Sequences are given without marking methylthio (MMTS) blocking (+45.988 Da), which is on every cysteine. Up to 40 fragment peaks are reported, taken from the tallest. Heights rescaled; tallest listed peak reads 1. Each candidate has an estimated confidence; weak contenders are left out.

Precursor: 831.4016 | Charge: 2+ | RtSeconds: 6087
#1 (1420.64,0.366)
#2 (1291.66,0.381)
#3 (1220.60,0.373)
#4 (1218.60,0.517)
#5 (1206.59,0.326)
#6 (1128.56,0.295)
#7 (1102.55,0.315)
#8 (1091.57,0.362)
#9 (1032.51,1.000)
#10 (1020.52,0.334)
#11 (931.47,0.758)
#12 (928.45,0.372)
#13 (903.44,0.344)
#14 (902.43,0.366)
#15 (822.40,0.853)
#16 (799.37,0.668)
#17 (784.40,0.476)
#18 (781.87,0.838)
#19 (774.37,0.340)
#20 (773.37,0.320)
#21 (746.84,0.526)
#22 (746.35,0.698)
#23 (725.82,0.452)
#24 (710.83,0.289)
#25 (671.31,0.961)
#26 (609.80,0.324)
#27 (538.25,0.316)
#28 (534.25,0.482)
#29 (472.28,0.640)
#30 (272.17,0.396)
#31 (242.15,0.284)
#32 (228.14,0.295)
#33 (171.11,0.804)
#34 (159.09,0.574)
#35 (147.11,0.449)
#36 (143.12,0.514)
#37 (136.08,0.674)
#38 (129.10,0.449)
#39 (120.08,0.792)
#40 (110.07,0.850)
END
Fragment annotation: 110.07 [H immonium]; 120.08 [F immonium]; 143.12 [a2+]; 159.09 [W immonium]; 171.11 [b2+]; 242.15 [b3+]; 272.17 [y2+]; 534.25 [y4+]; 609.80 [y9++]; 671.31 [y5+]; 710.83 [y11++]; 746.35 [y12++]; 781.87 [y13++]; 784.40 [y6+]; 822.40 [p-H2O++]; 931.47 [y7+]; 1032.51 [y8+]; 1128.56 [b10+]; 1218.60 [y9+]
Top candidate: VAASDWTFLHCLPR
P(correct): 99%
PTMs: only the fixed ones; Chemical formula: C75H112N20O19S2; Theoretical neutral mass: 1660.7854 Da; Precursor mass error: +2.0 ppm; Bonds covered: 10 of 13; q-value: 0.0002

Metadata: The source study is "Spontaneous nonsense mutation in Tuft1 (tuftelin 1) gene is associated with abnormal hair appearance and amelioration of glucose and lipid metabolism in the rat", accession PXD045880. Sampled organism(s): Rattus norvegicus. Recorded for this sample: strain: BXH6 recombinant inbred; material: liver; genotype: wild type. The protein sample was treated with trypsin for digestion. Mass spectrometer: Orbitrap Exploris 480. Fragmentation method: HCD.